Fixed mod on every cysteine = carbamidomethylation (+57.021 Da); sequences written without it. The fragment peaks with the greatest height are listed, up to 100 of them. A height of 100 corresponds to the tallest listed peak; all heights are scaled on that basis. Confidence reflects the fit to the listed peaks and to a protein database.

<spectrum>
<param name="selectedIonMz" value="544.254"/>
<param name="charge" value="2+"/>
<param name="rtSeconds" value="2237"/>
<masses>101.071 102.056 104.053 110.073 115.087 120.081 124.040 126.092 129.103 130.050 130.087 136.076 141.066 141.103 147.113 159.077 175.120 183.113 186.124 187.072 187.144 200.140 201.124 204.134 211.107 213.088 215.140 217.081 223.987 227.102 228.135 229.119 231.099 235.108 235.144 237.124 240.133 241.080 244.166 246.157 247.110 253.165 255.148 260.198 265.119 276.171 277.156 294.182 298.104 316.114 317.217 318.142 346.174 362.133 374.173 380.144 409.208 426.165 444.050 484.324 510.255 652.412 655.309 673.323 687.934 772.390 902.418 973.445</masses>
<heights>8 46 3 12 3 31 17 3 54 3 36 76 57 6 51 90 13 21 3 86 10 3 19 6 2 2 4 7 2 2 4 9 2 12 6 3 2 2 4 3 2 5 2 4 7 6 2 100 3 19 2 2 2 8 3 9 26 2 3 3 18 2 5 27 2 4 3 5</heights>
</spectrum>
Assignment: GEEVYTN[+0.9840]FK, probability 99%
PTMs: deamidation on N7
Formula: C49H70N10O18
Calculated mass: 1086.4870 Da
Intensity explained: 75%
Bonds covered: 7 of 8
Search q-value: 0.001
Order not shown by the fragments: G1-E2
Interpreted peaks:
147.113  y1
294.182  y2
409.208  y3
510.255  y4
673.323  y5
772.390  y6
187.072  b2
316.114  b3
129.103  y1-H2O
130.087  y1-NH3
276.171  y2-H2O
277.156  y2-NH3
655.309  y5-H2O
298.104  b3-H2O
159.077  a2
201.124  int EV-CO
211.107  int EV-H2O
217.081  int TN[+0.9840]
229.119  int EV
237.124  int YT-CO
247.110  int YT-H2O
265.119  int YT
362.133  int YTN[+0.9840]-H2O
380.144  int YTN[+0.9840]
102.056  imm(E)
120.081  imm(F)
136.076  imm(Y)

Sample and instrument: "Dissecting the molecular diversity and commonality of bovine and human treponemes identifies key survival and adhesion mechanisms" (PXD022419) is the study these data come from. The sample: material: cell pellet. Enzyme used for proteolysis: trypsin. Analysis was carried out on Q Exactive.